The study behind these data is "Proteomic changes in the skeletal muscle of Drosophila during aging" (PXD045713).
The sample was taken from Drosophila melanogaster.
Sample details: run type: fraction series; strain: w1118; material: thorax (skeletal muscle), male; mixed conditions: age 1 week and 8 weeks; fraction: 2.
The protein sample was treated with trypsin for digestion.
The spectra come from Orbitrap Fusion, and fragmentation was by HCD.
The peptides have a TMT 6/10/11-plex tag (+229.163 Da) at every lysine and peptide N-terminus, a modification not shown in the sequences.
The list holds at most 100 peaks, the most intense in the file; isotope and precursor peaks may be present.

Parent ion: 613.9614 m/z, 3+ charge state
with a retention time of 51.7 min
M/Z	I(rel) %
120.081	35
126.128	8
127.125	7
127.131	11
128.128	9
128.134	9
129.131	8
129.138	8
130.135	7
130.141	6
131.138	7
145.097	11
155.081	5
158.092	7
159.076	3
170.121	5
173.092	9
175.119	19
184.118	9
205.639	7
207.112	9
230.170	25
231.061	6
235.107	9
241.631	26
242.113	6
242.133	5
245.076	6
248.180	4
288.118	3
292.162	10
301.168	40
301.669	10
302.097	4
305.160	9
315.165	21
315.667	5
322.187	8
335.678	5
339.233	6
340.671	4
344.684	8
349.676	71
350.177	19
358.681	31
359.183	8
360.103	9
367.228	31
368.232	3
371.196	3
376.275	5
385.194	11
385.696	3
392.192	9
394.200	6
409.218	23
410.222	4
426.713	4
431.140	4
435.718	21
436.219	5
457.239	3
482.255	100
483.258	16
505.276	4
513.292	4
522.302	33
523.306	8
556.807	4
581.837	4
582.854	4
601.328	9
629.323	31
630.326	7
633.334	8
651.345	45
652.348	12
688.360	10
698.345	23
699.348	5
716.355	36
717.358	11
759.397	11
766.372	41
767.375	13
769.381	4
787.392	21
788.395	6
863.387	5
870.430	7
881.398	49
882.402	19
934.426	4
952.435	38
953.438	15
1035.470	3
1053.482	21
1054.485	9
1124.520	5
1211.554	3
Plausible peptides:
- HDFSATADDELSFR (prob. 99%)
PTMs: only the fixed ones | Molecular formula: C77[13C]4H119N20[15N]O28 | Error: -0.8 ppm | Backbone bonds with an ion: 13 of 13 | Neutral mass: 1838.862 Da
Annotation: 120.081 (imm. F); 126.128 (reporter ion); 127.125 (reporter ion); 127.131 (reporter ion); 128.128 (reporter ion); 128.134 (reporter ion); 129.131 (reporter ion); 129.138 (reporter ion); 130.135 (reporter ion); 130.141 (reporter ion); 131.138 (reporter ion); 145.097 (internal AT-CO); 155.081 (internal AT-H2O); 158.092 (y1-NH3); 159.076 (internal SA); 173.092 (internal AT); 175.119 (y1); 184.118 (b1++); 207.112 (internal FS-CO); 230.170 (cleaved tag); 231.061 (internal DD); 235.107 (internal FS); 241.631 (b2++); 242.133 (b2++ isotope); 245.076 (internal DE); 288.118 (internal TAD); 302.097 (internal ADD); 305.160 (y2-NH3); 315.165 (b3++); 315.667 (b3++ isotope); 322.187 (y2); 339.233 (a1); 349.676 (b4-H2O++); 350.177 (b4-H2O++ isotope); 358.681 (b4++); 359.183 (b4++ isotope); 360.103 (internal DDE); 367.228 (b1); 368.232 (b1 isotope); 385.194 (b5-H2O++); 385.696 (b5-H2O++ isotope); 392.192 (y3-NH3); 394.200 (b5++); 409.218 (y3); 410.222 (y3 isotope); 431.140 (internal ADDE); 435.718 (b6-H2O++); 436.219 (b6-H2O++ isotope); 482.255 (b2); 483.258 (b2 isotope); 505.276 (y4-NH3); 522.302 (y4); 523.306 (y4 isotope); 601.328 (a3); 629.323 (b3); 630.326 (b3 isotope); 633.334 (y5-H2O); 651.345 (y5); 652.348 (y5 isotope); 688.360 (a4); 698.345 (b4-H2O); 699.348 (b4-H2O isotope); 716.355 (b4); 717.358 (b4 isotope); 759.397 (a5); 766.372 (y6); 767.375 (y6 isotope); 769.381 (b5-H2O); 787.392 (b5); 788.395 (b5 isotope); 863.387 (y7-H2O); 870.430 (b6-H2O); 881.398 (y7); 882.402 (y7 isotope); 934.426 (y8-H2O); 952.435 (y8); 953.438 (y8 isotope); 1035.470 (y9-H2O); 1053.482 (y9); 1054.485 (y9 isotope); 1124.520 (y10); 1211.554 (y11)